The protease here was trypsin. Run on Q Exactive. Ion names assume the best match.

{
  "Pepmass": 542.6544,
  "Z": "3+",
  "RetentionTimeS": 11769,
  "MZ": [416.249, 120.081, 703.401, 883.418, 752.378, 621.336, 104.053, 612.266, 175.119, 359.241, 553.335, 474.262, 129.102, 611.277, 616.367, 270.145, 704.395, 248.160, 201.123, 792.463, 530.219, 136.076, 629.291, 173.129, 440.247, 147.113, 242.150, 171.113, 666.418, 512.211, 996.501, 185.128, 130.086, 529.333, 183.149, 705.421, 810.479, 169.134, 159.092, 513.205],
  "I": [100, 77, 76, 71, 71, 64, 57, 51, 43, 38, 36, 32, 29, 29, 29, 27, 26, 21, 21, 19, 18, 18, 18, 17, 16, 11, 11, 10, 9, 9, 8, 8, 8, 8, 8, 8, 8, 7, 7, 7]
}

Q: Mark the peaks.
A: y1 +K at 147.113, y2 +T at 248.160, y4 +PA at 416.249, y5 +L at 529.333, y6 +S at 616.367, y7 +S at 703.401, b5 at 440.247, b6 +L at 553.335, b7 +L at 666.418, b9 +GS at 810.479, y1-H2O at 129.102, y1-NH3 at 130.086, b8-H2O at 705.421, b9-H2O at 792.463, a2 at 171.113, internal IGA at 242.150, internal PAT at 270.145

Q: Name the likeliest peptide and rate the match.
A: TPIGALLGSLSSLPATK
Match confidence: almost certain, 99%

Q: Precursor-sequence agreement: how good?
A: The computed m/z is 542.6539; the error is therefore +0.9 ppm.